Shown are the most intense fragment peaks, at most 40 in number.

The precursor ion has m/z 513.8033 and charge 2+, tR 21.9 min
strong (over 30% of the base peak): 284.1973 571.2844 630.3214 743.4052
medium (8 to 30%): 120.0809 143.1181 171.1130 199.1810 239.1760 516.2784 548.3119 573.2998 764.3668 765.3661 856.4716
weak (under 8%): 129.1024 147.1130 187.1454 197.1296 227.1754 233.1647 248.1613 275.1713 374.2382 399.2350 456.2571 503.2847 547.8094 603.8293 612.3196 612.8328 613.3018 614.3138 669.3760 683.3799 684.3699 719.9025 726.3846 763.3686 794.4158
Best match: GLLLGGPGNTK
Match confidence: very high
Competing matches: n/a
Modified residues: none; Monoisotopic mass: 1025.5869 Da; Error: +5.0 ppm; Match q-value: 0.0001; Source protein: Peptide chain release factor subunit 1 (prf1, P61731); Observed mass: 1025.592 Da; Stretches of unproven order: G1-L2, P7-N9
Identified fragments:
y1-H2O	129.1024
a2	143.1181
y1	147.1130
b2	171.1130
int. LL-CO	199.1810
int. LL	227.1754
y2	248.1613
b3	284.1973
y5	516.2784
y6	573.2998
y7	630.3214
y8-NH3	726.3846
y8	743.4052

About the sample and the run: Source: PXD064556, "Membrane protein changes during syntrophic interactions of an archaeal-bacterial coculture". Species listed for the study: Nitratidesulfovibrio vulgaris str. Hildenborough and Methanococcus maripaludis S2. Recorded for this sample: treatment: monoculture; material: whole cells; medium: CCMA medium, anaerobic, 37 °C; time: stationary phase. Digestion: trypsin. Which instrument and fragmentation? Orbitrap Exploris 480 and HCD.